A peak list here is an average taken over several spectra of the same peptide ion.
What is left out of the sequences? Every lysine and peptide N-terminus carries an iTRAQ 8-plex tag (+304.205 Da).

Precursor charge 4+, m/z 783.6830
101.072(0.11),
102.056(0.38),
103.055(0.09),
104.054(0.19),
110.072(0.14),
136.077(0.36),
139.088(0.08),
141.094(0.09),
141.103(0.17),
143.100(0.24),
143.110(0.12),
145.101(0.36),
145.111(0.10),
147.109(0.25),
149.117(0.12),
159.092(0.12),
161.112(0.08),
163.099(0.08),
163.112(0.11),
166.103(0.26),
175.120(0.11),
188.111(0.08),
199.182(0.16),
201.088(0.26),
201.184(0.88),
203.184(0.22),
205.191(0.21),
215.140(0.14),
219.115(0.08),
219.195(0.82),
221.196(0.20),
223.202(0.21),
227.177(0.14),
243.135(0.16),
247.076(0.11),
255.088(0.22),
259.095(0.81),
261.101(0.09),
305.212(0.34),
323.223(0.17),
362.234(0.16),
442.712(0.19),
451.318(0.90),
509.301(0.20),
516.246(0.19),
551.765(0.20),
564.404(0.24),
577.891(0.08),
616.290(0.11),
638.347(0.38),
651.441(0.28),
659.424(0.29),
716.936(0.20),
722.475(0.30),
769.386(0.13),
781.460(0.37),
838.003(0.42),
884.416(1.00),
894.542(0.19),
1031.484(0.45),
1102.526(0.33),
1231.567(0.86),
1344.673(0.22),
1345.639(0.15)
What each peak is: 451.318 -> y1 +K, 564.404 -> y2 +L, 651.441 -> y3 +S, 722.475 -> y4 +A, 577.891 -> y5(2+) +K, 659.424 -> y6(2+) +Y, 716.936 -> y7(2+) +D, 781.460 -> y8(2+) +E, 838.003 -> y9(2+) +L, 894.542 -> y10(2+) +L, 362.234 -> b1 +G, 509.301 -> b2 +F, 638.347 -> b3 +E, 769.386 -> b4 +M, 884.416 -> b5 +D, 1031.484 -> b6 +F, 1102.526 -> b7 +A, 1231.567 -> b8 +E, 199.182 -> LL-28 internal, 201.088 -> AE internal, 215.140 -> EL-28 internal, 219.115 -> FA internal, 227.177 -> LL internal, 243.135 -> EL internal, 247.076 -> MD internal, 102.056 -> imm. E, 104.054 -> imm. M, 136.077 -> imm. Y, 305.212 -> whole tag
Best match: GFEMDFAELLLEDYKASLK (very strong, 99%)
Chemical formula: C123[13C]21H227N30[15N]3O41S
Share of listed intensity explained: 55%
Bonds covered: 18 of 18

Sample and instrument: Organism(s): Escherichia coli. The method of fragmentation was HCD.